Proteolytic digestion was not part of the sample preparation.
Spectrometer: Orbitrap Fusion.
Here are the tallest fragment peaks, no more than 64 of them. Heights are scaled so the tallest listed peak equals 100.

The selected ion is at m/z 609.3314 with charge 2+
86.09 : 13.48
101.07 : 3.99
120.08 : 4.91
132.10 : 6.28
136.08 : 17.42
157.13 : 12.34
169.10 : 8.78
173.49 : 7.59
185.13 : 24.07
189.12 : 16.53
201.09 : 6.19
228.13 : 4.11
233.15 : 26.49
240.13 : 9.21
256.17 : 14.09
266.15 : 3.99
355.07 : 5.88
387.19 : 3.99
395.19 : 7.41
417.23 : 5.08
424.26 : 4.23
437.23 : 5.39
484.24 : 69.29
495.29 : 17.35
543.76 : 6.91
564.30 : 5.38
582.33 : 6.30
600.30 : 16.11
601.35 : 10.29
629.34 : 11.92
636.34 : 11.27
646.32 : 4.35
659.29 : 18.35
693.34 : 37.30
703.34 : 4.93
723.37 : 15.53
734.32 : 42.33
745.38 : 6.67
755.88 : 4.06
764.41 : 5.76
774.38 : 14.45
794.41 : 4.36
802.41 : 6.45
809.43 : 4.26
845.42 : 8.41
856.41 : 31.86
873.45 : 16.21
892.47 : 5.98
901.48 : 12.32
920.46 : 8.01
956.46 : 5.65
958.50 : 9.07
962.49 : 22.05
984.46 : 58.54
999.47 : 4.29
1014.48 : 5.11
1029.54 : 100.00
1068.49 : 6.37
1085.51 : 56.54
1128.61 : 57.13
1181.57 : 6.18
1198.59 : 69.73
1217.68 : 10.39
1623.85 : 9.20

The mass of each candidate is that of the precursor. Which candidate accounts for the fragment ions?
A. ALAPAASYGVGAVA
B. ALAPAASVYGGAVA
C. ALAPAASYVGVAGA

(A)
Matched b and y ions: 16 for A, 14 for B and 12 for C.

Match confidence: near certain, 99%
Matched peaks:
L/I immonium: 86.09
Y immonium: 136.08
a2+: 157.13
b2+: 185.13
y2+: 189.12
int VGA: 228.13
int APA: 240.13
b3+: 256.17
b5+: 424.26
b6+: 495.29
b7+: 582.33
y7+: 636.34
y8+: 723.37
b8+: 745.38
y9+: 794.41
b9+: 802.41
b10+: 901.48
b11+: 958.50
y11+: 962.49
b12+: 1029.54
b13+: 1128.61